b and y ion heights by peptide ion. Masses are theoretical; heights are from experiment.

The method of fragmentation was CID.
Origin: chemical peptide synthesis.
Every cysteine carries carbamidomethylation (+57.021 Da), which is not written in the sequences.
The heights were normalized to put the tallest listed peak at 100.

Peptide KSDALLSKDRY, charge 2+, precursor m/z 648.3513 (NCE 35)
182.081 1 y1
216.134 3 b2
258.145 1 b5 2+
331.161 16 b3
338.182 50 y2
358.203 1 b7 2+
391.214 2 y6 2+
402.198 5 b4
422.250 1 b8 2+
447.756 4 y7 2+
453.209 19 y3
483.274 15 y8 2+
515.282 19 b5
540.788 30 y9 2+
557.814 94 b10 2+
581.304 23 y4
584.304 100 y10 2+
628.366 33 b6
668.336 85 y5
715.398 7 b7
781.420 81 y6
843.493 10 b8
894.504 33 y7
958.520 23 b9
965.541 45 y8
1080.568 22 y9
1114.621 8 b10
1167.600 28 y10

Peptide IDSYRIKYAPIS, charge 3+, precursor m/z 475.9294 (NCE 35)
219.134 1 y2
229.118 3 b2
316.150 1 b3
316.187 1 y3
318.161 1 b5 2+
374.703 1 b6 2+
387.224 1 y4
396.237 1 y7 2+
438.751 1 b7 2+
479.214 1 b4
520.282 1 b8 2+
550.287 1 y5
555.801 6 b9 2+
555.819 6 y9 2+
599.335 20 y10 2+
604.327 9 b10 2+
635.315 1 b5
656.848 14 y11 2+
660.869 100 b11 2+
678.382 1 y6
748.399 2 b6
791.466 1 y7
876.494 1 b7
1110.594 1 b9
1110.631 1 y9
1207.647 1 b10

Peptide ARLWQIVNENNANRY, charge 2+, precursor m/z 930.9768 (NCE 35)
338.182 4 y2
341.230 3 b3
434.264 2 b7 2+
452.225 6 y3
491.285 1 b8 2+
497.720 1 y8 2+
523.262 8 y4
527.309 10 b4
547.255 2 y9 2+
555.806 2 b9 2+
637.305 10 y5
655.367 15 b5
669.849 5 b11 2+
705.368 4 b12 2+
751.348 75 y6
760.866 5 y12 2+
762.389 3 b13 2+
768.452 24 b6
817.408 4 y13 2+
840.440 100 b14 2+
867.520 51 b7
880.391 17 y7
895.458 13 y14 2+
981.563 19 b8
994.434 39 y8
1093.502 56 y9
1110.605 66 b9
1206.586 35 y10
1224.648 19 b10
1334.645 17 y11
1338.691 12 b11
1409.728 12 b12
1520.724 13 y12
1523.771 12 b13
1633.808 21 y13

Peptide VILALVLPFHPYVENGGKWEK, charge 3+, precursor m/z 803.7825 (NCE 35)
276.155 1 y2
324.179 1 y5 2+
326.244 10 b3
397.281 17 b4
462.235 2 y3
474.233 3 y8 2+
510.365 15 b5
523.767 5 y9 2+
552.352 4 b10 2+
590.330 9 y4
605.299 4 y10 2+
609.433 20 b6
647.351 8 y5
682.410 3 b12 2+
704.373 12 y6
722.354 27 y12 2+
722.517 27 b7
731.945 10 b13 2+
796.466 5 b14 2+
818.416 2 y7
819.570 2 b8
844.415 100 y14 2+
853.487 3 b15 2+
900.957 84 y15 2+
910.509 2 b17 2+
947.458 12 y8
950.491 74 y16 2+
966.639 7 b9
974.556 7 b18 2+
1007.033 56 y17 2+
1042.552 39 y18 2+
1046.526 7 y9
1067.596 37 b19 2+
1099.094 62 y19 2+
1103.698 5 b10
1132.117 11 b20 2+
1155.636 1 y20 2+
1200.750 1 b11
1209.590 2 y10
1306.643 2 y11
1363.814 1 b12
1443.702 1 y12
1687.823 1 y14
1762.989 1 b16

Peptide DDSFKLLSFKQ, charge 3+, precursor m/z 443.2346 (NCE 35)
138.089 1 y2 2+
147.076 15 y1
211.624 3 y3 2+
231.061 39 b2
255.140 19 y4 2+
275.171 4 y2
297.132 11 b5 2+
311.682 28 y5 2+
318.093 10 b3
368.224 5 y6 2+
410.216 52 b7 2+
422.240 33 y3
453.732 4 b8 2+
465.162 5 b4
509.272 96 y4
527.266 6 b9 2+
549.321 100 y9 2+
591.314 12 b10 2+
593.257 52 b5
606.835 4 y10 2+
622.356 13 y5
706.341 19 b6
735.440 1 y6
819.425 4 b7
906.457 1 b8

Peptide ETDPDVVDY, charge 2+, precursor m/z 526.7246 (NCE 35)
182.081 42 y1
231.098 8 b2
297.108 68 y2
346.124 3 b3
396.177 60 y3
443.177 1 b4
495.245 23 y4
558.204 6 b5
610.272 3 y5
657.273 86 b6
707.325 5 y6
756.341 100 b7
822.352 6 y7
871.368 88 b8
923.399 1 y8

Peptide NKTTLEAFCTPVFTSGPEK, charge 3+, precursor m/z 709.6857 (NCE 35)
223.124 1 b4 2+
243.145 3 b2
259.134 1 y5 2+
276.155 2 y2
309.658 1 y6 2+
344.187 4 b6 2+
344.193 4 b3
373.208 5 y3
383.193 3 y7 2+
430.230 18 y4
445.241 6 b4
453.240 9 b8 2+
481.253 71 y9 2+
517.262 10 y5
531.777 15 y10 2+
533.255 16 b9 2+
558.325 12 b5
583.779 82 b10 2+
611.792 18 y11 2+
618.309 17 y6
632.306 7 b11 2+
681.840 40 b12 2+
685.326 27 y12 2+
687.367 39 b6
720.845 2 y13 2+
755.374 13 b13 2+
758.404 19 b7
765.378 33 y7
785.366 7 y14 2+
805.898 10 b14 2+
849.414 18 b15 2+
864.446 12 y8
877.925 9 b16 2+
892.432 7 y16 2+
905.473 18 b8
926.451 4 b17 2+
961.499 100 y9
990.972 12 b18 2+
1007.004 7 y18 2+
1062.547 23 y10
1065.503 9 b9
1166.551 31 b10
1222.577 10 y11
1263.604 1 b11
1362.672 1 b12
1369.646 1 y12